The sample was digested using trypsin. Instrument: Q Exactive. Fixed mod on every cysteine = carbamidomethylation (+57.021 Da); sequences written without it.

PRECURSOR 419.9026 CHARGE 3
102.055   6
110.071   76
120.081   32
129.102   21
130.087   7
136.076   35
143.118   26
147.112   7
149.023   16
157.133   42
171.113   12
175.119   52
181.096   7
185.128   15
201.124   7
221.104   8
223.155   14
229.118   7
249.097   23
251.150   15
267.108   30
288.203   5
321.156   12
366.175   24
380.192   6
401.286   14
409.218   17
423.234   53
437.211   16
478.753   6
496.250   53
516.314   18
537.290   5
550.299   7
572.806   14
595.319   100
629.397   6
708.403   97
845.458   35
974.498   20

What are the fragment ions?
175.119 y1; 409.218 y3; 496.250 y4; 595.319 y5; 708.403 y6; 845.458 y7; 423.234 y7++; 974.498 y8; 537.290 y9++; 572.806 y10++; 185.128 b2; 550.299 b5; 321.156 y2-NH3; 478.753 y8-H2O++; 157.133 a2; 143.118 internal AV-CO; 171.113 internal AV; 201.124 internal VE-CO; 223.155 internal HL-CO; 229.118 internal VE; 249.097 internal EH-H2O; 251.150 internal HL; 267.108 internal EH; 366.175 internal VEH; 380.192 internal EHL; 437.211 internal AVEH; 102.055 immonium E; 110.071 immonium H; 136.076 immonium Y

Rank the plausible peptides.
LAVEHLVSAYR
Conf.: 99%

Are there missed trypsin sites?
Missed sites: 0.

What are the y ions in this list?
y1, y3, y4, y5, y6, y7, y8, y9 and y10.

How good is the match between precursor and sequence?
Calculated m/z: 419.9032; error: -1.4 ppm.

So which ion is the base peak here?
m/z 595.319 is identified as y5, representing the last 5 residues (VSAYR), charge 1+.